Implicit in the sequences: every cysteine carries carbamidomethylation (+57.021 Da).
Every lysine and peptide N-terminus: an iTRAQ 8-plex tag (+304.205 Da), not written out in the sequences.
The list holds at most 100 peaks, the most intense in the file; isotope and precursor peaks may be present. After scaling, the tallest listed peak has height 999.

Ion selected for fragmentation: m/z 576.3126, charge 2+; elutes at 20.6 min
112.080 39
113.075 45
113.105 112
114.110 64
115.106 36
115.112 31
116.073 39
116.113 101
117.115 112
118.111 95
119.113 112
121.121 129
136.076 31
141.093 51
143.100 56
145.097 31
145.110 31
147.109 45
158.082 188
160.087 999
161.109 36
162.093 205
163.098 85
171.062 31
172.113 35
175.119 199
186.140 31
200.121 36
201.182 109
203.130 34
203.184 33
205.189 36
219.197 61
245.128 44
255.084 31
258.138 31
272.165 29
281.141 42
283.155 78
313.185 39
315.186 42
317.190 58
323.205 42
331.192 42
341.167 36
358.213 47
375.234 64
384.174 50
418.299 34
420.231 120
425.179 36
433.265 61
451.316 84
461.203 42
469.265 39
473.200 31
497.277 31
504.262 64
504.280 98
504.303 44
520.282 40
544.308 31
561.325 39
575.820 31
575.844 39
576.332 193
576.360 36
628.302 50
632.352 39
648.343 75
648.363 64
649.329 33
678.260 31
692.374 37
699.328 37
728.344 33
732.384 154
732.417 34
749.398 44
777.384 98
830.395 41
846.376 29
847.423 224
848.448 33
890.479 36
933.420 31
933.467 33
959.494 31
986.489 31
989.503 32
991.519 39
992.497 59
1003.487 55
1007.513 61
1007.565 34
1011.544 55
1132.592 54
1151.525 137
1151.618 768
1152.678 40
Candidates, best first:
1. DLDELSR, probability 99%
Theoretical neutral mass: 1150.6137 Da
Explained intensity: 34%
Bonds covered: 5 of 6
Measured neutral mass: 1150.611 Da
Assigned peaks: 113.105: reporter ion, 114.110: reporter ion, 115.106: reporter ion, 115.112: reporter ion, 116.113: reporter ion, 117.115: reporter ion, 118.111: reporter ion, 119.113: reporter ion, 121.121: reporter ion, 175.119: y_1, 245.128: y_2-NH3, 358.213: y_3-NH3, 375.234: y_3, 420.231: b_1, 504.280: y_4, 648.343: b_3, 732.384: y_6, 749.398: a_4, 777.384: b_4, 890.479: b_5, 959.494: b_6-H2O, 1151.618: precursor

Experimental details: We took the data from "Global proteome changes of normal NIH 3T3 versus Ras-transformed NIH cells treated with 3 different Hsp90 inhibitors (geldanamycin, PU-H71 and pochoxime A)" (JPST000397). The biological source of the sample is Mus musculus. Recorded for this sample: material: cultured fibroblast cells; time: 24 h treatment; medium: DMEM with 10% fetal bovine serum; mixed in run: normal NIH-3T3 and Ras-transformed NIH-3T3 cells treated with vehicle (DMSO), geldanamycin, PU-H71 or pochoxime A. Digestion was done with trypsin. The mass spectrometer was TripleTOF 5600.